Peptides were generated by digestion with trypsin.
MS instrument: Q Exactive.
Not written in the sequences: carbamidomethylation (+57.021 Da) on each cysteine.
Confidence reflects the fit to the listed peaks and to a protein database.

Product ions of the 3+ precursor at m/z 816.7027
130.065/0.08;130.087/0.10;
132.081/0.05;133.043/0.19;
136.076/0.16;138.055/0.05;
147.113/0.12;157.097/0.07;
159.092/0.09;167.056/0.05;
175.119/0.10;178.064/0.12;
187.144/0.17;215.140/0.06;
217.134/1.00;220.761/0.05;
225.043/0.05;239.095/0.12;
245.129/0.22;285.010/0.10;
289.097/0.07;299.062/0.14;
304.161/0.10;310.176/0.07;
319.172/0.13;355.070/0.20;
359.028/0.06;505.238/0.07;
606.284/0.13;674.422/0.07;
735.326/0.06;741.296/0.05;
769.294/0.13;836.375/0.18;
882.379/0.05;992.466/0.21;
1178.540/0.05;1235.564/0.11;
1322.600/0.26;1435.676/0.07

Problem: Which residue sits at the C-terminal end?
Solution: That is arginine (R).

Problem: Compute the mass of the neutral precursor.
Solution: 2447.086 Da, obtained as 3 × (m/z − 1.00728).

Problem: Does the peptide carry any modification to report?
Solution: No, none to report.

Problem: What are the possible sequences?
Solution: PFPSGTECHISGWGVTETGEGSR, 99%

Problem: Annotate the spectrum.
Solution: 133.043 (immonium C(cam)), 157.097 (int(GV)), 159.092 (immonium W), 175.119 (y1), 217.134 (a2), 245.129 (b2), 319.172 (y3), 505.238 (y5), 606.284 (y6), 735.326 (y7), 836.375 (y8), 992.466 (y10), 1178.540 (y11), 1235.564 (y12), 1322.600 (y13), 1435.676 (y14)